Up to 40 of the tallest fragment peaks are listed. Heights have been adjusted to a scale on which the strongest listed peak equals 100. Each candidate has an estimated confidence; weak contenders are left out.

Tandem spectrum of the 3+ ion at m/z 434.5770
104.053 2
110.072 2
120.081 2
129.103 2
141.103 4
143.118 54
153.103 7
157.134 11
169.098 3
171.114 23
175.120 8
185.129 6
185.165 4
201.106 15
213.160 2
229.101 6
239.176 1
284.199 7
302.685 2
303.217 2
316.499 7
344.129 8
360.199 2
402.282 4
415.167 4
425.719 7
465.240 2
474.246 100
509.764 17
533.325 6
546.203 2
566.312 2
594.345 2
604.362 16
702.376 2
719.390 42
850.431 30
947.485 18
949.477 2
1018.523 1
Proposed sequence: AVLAPMDAMVKR (confidence 99%)
PTMs: none
Error: +7.4 ppm
Explained intensity: 95%
Source protein: Pyruvate carboxylase (DVU_1834, Q72B06)
Position in protein: 1156-1167
Protein's organism: Nitratidesulfovibrio vulgaris
Order not shown by the fragments: A1-V2
Peak identities:
104.053 2 M immonium
110.072 2 ?
120.081 2 ?
129.103 2 ?
141.103 4 internal-AP-28
143.118 54 a2
153.103 7 b2-18
157.134 11 internal-LA-28
169.098 3 internal-AP
171.114 23 b2
175.120 8 y1
185.129 6 internal-LA
185.165 4 internal-VL-28
201.106 15 internal-PM-28
213.160 2 internal-VL
229.101 6 internal-PM
239.176 1 ?
284.199 7 b3
302.685 2 y5^2+
303.217 2 y2
316.499 7 ?
344.129 8 internal-PMD
360.199 2 y6^2+
402.282 4 y3
415.167 4 internal-APMD
425.719 7 y7^2+
465.240 2 y8-18^2+
474.246 100 y8^2+
509.764 17 y9^2+
533.325 6 y4
546.203 2 internal-PMDAM
566.312 2 y10^2+
594.345 2 ?
604.362 16 y5
702.376 2 ?
719.390 42 y6
850.431 30 y7
947.485 18 y8
949.477 2 ?
1018.523 1 y9

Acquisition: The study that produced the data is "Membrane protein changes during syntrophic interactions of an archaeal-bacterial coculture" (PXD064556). Species in the dataset: Nitratidesulfovibrio vulgaris str. Hildenborough and Methanococcus maripaludis S2. Recorded for this sample: material: whole cells; medium: CCMA medium, anaerobic, 37 °C; time: stationary phase. The proteins had been digested by trypsin. These are HCD spectra acquired on Orbitrap Exploris 480.